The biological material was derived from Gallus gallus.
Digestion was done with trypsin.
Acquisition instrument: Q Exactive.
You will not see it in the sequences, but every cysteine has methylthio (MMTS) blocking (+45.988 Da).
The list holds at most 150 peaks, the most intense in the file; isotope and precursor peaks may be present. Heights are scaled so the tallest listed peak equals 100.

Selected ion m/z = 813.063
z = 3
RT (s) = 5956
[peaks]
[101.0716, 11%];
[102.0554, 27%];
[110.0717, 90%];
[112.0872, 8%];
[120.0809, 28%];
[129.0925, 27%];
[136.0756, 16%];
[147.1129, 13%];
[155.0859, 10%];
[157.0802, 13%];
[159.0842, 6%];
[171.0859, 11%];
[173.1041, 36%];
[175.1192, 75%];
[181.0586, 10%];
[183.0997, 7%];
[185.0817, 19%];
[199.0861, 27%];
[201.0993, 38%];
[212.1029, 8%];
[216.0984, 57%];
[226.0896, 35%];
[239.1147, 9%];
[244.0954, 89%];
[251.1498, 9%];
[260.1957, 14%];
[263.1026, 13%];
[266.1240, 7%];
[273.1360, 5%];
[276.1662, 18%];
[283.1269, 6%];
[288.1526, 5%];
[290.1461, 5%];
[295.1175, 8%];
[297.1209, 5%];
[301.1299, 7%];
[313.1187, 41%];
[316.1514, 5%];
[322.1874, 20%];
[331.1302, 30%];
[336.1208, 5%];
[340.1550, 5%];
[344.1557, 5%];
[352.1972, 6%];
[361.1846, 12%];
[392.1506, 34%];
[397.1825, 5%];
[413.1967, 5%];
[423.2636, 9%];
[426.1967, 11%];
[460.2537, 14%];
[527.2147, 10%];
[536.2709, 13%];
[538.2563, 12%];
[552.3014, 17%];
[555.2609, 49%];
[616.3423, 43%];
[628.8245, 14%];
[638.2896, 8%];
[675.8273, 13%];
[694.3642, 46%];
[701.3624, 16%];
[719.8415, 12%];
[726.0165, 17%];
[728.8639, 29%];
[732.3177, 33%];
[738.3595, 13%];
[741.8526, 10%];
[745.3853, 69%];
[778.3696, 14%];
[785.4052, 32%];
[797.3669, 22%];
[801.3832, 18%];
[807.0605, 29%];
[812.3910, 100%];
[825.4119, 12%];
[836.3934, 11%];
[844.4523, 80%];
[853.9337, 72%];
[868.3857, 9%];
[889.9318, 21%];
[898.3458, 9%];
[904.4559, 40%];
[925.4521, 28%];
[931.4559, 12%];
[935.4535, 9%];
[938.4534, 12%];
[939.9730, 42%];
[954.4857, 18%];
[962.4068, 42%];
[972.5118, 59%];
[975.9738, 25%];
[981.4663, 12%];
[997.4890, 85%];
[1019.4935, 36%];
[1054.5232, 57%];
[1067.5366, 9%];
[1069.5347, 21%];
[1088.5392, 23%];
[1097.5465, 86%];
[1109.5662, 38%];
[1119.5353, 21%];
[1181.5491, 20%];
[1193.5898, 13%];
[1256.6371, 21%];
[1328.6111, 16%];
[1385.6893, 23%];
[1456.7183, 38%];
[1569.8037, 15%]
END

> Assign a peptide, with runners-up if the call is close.
NESLDATHLAEFHQVEGVVADR (high)

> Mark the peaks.
175.1192 -> y1+; 290.1461 -> y2+; 361.1846 -> y3+; 460.2537 -> y4+; 616.3423 -> y6+; 745.3853 -> y7+; 844.4523 -> y8+; 972.5118 -> y9+; 1109.5662 -> y10+; 1256.6371 -> y11+; 628.8245 -> y11++; 1385.6893 -> y12+; 1456.7183 -> y13+; 728.8639 -> y13++; 1569.8037 -> y14+; 785.4052 -> y14++; 853.9337 -> y15++; 904.4559 -> y16++; 939.9730 -> y17++; 997.4890 -> y18++; 1097.5465 -> y20++; 244.0954 -> b2+; 331.1302 -> b3+; 868.3857 -> b8+; 981.4663 -> b9+; 1181.5491 -> b11+; 1328.6111 -> b12+; 797.3669 -> b14++; 344.1557 -> y3-NH3+; 931.4559 -> y17-NH3++; 1088.5392 -> y20-H2O++; 313.1187 -> b3-H2O+; 426.1967 -> b4-H2O+; 216.0984 -> a2+; 807.0605 -> precursor-H2O+++; 239.1147 -> int(TH); 251.1498 -> int(HL); 266.1240 -> int(HQ); 316.1514 -> int(SLD); 322.1874 -> int(HLA); 352.1972 -> int(THL); 413.1967 -> int(FHQ); 101.0716 -> Q immonium; 102.0554 -> E immonium; 110.0717 -> H immonium; 112.0872 -> R-NH3 immonium; 120.0809 -> F immonium

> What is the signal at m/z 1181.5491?
You are looking at b11+ at m/z 1181.5491, which corresponds to the first 11 residues (NESLDATHLAE), charge 1+.

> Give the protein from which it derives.
Phenylalanine--tRNA ligase alpha subunit (FARSA, Q5ZJQ2), residues 362 to 383; it is shared, with other genes numbering 5.

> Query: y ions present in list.
y1, y2, y3, y4, y6, y7, y8, y9, y10, y11, y12, y13, y14, y15, y16, y17, y18 and y20.

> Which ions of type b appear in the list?
b2, b3, b8, b9, b11, b12 and b14.